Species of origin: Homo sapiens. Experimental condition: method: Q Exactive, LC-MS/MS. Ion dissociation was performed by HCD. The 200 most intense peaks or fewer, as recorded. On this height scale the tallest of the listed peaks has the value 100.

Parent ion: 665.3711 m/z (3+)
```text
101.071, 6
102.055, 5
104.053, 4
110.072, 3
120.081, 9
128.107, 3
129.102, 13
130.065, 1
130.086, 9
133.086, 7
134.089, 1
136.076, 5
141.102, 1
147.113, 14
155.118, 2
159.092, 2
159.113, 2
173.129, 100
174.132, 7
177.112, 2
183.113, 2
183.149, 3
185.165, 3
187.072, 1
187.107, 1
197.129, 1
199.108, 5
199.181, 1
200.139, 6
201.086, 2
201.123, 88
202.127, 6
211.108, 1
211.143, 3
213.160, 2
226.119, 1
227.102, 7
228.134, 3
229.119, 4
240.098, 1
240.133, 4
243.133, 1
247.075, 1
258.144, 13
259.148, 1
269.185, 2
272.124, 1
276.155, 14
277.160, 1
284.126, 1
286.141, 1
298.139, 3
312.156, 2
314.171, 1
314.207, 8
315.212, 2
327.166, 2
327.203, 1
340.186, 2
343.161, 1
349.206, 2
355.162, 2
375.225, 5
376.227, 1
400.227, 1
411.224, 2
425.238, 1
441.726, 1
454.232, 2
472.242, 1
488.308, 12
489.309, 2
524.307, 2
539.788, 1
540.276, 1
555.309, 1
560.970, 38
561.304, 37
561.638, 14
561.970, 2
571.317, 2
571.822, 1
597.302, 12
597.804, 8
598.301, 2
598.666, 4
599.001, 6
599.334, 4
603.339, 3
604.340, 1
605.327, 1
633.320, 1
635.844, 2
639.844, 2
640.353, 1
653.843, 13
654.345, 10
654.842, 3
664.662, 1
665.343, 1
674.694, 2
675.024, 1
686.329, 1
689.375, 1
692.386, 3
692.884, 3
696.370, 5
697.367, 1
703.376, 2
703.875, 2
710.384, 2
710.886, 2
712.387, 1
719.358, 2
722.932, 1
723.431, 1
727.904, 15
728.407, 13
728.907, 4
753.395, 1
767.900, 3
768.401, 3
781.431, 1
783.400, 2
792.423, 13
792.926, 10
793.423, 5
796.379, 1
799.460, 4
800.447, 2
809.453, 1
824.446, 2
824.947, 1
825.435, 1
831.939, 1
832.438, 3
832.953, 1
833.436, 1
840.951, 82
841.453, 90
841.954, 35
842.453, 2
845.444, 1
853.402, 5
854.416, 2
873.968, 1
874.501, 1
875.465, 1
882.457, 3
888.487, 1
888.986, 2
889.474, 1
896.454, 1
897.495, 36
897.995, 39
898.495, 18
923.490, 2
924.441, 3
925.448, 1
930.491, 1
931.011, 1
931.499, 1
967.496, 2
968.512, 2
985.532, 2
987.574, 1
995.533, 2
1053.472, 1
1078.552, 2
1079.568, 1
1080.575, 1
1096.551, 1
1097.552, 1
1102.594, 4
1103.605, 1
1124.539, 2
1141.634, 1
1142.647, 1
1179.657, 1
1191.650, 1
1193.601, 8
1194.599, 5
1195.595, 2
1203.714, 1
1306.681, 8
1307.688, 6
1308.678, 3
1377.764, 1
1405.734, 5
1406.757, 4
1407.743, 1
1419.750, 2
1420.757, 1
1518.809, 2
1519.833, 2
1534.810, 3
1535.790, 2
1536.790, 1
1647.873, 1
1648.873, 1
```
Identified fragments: 173.129: a2, 841.453: y14²⁺ iso1, 201.123: b2, 840.951: y14²⁺, 897.995: y15²⁺ iso1, 560.970: y14³⁺, 561.304: y14³⁺ iso1, 897.495: y15²⁺, 841.954: y14²⁺ iso2, 898.495: y15²⁺ iso2, 727.904: y12²⁺, 147.113: y1, 276.155: y2, 561.638: y14³⁺ iso2, 792.423: y13²⁺, 258.144: y2-H2O, 728.407: y12²⁺ iso1, 129.102: y1-H2O, 488.308: y4, 792.926: y13²⁺ iso1, 130.086: y1-NH3, 314.207: b3, 227.102: internal-PE, 174.132: a2 iso1, 202.127: b2 iso1, 599.001: y15³⁺ iso1, 375.225: y3, 793.423: y13²⁺ iso2, 102.055: imm. E, 199.108: internal-PE-CO, 696.370: internal-PEALER, 728.907: y12²⁺ iso2, 799.460: y7, 599.334: y15³⁺ iso2, 229.119: internal-DL, 598.666: y15³⁺, 298.139: internal-PEA, 692.386: y11²⁺, 692.884: y11²⁺ iso1, 185.165: internal-VL-CO, 603.339: y5, 832.438: y14-NH3²⁺, 183.149: internal-LP-CO, 211.143: internal-LP, 842.453: y14²⁺ iso3, 489.309: y4 iso1, 183.113: b2-H2O, 985.532: y8, 411.224: internal-LPEA, 968.512: y8-NH3, 888.986: y15-NH3²⁺, 201.086: internal-EA, 315.212: b3 iso1, 571.317: y9²⁺, 213.160: internal-VL, 524.307: internal-PVDLV, 312.156: internal-PVD, 635.844: y10²⁺, 159.092: imm. W, 340.186: internal-LPE, 561.970: y14³⁺ iso3, 277.160: y2 iso1, 243.133: internal-LE, 400.227: y7²⁺, 314.171: internal-EAL, 259.148: y2-H2O iso1, 197.129: internal-PV, 571.822: y9²⁺ iso1, 1141.634: y9, 697.367: internal-PEALER iso1, 1142.647: y9 iso1, 888.487: y15-H2O²⁺, 831.939: y14-H2O²⁺, 376.227: y3 iso1, 425.238: internal-PVDL, 604.340: y5 iso1
Best candidate: TVLPEALERWPVDLVEK
Probability correct: 99%
PTMs: none
Share of listed intensity explained: 76%
Protein: Glycogen phosphorylase, liver form (PYGL, P06737)
Location: 379-395
Taxon: Homo sapiens
Observed mass: 1993.091 Da